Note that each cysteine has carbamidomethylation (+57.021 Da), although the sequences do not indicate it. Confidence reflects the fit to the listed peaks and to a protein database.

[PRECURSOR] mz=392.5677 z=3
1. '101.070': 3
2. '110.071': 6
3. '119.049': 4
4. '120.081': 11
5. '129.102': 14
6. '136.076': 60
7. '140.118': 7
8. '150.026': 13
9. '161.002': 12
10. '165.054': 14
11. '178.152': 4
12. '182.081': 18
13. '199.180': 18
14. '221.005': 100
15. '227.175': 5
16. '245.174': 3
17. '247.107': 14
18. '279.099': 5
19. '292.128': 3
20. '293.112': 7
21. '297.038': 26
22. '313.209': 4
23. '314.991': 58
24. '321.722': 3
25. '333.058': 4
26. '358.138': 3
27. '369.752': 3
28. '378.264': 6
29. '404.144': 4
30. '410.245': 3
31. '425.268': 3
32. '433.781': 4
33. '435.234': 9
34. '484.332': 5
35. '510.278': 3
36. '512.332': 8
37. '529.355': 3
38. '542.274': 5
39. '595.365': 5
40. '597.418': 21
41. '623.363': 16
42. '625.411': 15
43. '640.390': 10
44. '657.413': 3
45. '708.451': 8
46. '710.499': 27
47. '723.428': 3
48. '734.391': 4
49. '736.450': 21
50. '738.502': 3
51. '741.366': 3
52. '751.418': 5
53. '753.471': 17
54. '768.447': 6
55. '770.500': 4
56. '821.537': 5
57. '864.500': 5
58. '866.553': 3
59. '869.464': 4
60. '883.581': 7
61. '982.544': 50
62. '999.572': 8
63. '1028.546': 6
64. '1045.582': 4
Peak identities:
| m/z | ion |
|---|---|
| 101.070 | Imm-Q |
| 136.076 | Imm-Y |
| 182.081 | y1 |
| 199.180 | a2 |
| 227.175 | b2 |
| 292.128 | y2-18 |
| 293.112 | y2-17 |
| 313.209 | b5^2+ |
| 369.752 | b6^2+ |
| 425.268 | b7-17^2+ |
| 433.781 | b7^2+ |
| 512.332 | int. LKRN |
| 597.418 | a5 |
| 625.411 | b5 |
| 710.499 | a6 |
| 738.502 | b6 |
| 866.553 | b7 |
| 1045.582 | y8-17 |
Peptide: ILKRNIQQY (0.99)
Molecular formula: C53H90N16O14; Share of listed intensity explained: 28%; Bonds covered: 5 of 8; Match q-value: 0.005; Protein: cAMP-dependent protein kinase type I-alpha regulatory subunit (PRKAR1A, P10644); Residues the ladder does not order: K3-N5

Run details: PMA-differentiated THP-1 cells infected with BCG-GFP; lysis, immunoprecipitation with W6/32 (HLA class I), acid elution, RP-HPLC cleanup into two pooled fractions (odd/even); nanoLC-MS/MS on Orbitrap Fusion Lumos, HCD, searched with no enzyme specificity. Sample conditions: organism: Homo sapiens infected with Mycobacterium bovis BCG; strain: THP-1; material: macrophage-like cells (PMA-differentiated); treatment: infection with BCG-GFP; extract: HLA class I-bound peptides (W6/32 immunoprecipitation); fraction: pooled even HPLC fractions. Digestion: none; peptides measured without protease treatment. Tandem mass spectra were obtained on Orbitrap Fusion Lumos.